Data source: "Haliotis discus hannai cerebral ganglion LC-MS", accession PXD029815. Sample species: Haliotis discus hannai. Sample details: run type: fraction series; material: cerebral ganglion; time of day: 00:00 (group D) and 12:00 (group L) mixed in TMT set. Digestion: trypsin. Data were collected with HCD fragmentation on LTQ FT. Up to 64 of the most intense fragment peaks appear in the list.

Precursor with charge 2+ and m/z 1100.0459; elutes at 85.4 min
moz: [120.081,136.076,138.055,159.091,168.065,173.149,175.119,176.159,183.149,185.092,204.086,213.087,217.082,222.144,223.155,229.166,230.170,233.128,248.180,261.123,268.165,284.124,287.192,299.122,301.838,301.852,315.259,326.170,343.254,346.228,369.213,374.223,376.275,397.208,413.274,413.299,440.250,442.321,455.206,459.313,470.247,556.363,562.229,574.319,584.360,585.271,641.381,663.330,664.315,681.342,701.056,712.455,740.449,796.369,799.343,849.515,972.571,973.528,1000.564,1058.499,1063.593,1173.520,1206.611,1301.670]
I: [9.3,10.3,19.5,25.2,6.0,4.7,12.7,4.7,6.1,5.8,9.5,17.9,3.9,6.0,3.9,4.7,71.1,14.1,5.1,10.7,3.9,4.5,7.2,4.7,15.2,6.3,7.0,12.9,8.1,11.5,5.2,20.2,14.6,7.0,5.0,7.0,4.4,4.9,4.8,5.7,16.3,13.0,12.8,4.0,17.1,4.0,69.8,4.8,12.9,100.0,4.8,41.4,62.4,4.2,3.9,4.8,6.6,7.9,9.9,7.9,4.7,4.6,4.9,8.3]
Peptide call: (+229.16)-LPDLAASEDYVDPNGHTR [likely]
Fragment matches: 175.119: y1 +R, 470.247: y4 +GHT, 681.342: y6 +PN, 796.369: y7 +D, 1058.499: y9 +YV, 1173.520: y10 +D, 343.254: b1 +(+229.16)-L, 663.330: y6-H2O, 664.315: y6-NH3, 315.259: a1, 326.170: int. PDL, 397.208: int. PDLA, 136.076: Imm-Y, 230.170: tag ion